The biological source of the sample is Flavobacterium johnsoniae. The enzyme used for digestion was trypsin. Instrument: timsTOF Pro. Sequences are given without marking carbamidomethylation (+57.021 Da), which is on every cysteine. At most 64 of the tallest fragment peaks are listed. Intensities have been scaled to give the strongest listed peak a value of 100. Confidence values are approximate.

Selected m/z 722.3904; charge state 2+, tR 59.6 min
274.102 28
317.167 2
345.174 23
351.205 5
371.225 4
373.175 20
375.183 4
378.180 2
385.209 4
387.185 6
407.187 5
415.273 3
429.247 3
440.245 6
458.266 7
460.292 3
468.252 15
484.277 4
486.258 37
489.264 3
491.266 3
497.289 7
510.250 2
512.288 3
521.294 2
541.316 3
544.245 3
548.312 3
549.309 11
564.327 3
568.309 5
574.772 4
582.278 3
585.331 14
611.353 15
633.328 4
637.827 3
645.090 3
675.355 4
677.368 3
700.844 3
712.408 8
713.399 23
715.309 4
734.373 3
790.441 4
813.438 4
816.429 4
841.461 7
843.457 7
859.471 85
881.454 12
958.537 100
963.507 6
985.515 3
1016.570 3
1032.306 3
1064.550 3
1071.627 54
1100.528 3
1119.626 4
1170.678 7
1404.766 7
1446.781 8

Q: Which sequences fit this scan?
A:
* TGDVLVFTFIGFK [strong]

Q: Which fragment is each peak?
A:
274.102	b3
351.205	y3
373.175	b4
385.209	internal GDVL
458.266	a5
468.252	b5-H2O
486.258	b5
585.331	b6
611.353	y5
712.408	y6
713.399	prec-H2O^2+
841.461	y7-H2O
859.471	y7
958.537	y8
1071.627	y9
1170.678	y10